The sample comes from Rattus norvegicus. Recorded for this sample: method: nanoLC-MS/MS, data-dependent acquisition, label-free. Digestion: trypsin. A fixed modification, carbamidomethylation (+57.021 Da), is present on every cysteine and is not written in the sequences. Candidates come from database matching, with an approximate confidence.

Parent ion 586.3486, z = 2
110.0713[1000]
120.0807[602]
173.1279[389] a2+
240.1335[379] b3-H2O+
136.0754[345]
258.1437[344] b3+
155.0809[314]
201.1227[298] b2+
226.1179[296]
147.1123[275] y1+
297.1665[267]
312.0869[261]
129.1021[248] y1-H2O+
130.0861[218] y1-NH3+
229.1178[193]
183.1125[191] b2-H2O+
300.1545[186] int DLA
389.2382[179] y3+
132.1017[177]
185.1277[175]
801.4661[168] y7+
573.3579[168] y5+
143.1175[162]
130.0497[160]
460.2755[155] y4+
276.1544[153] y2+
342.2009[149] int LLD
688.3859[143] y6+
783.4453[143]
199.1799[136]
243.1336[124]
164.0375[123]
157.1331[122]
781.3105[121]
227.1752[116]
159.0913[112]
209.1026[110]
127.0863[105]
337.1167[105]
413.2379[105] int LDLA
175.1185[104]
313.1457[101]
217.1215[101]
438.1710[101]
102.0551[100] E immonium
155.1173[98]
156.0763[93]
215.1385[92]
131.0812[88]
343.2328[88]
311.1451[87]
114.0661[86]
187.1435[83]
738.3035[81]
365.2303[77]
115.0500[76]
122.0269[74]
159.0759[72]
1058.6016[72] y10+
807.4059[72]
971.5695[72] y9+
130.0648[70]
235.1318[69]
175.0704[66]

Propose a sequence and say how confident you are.
  LSGLLDLALEK 99%

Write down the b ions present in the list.
b2 and b3.

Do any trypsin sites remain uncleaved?
None.

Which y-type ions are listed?
y1, y2, y3, y4, y5, y6, y7, y9 and y10.

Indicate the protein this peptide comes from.
Alpha-amylase (Amy1, A0A8I5ZY75), residues 200 to 210; it is shared, with other genes numbering 1.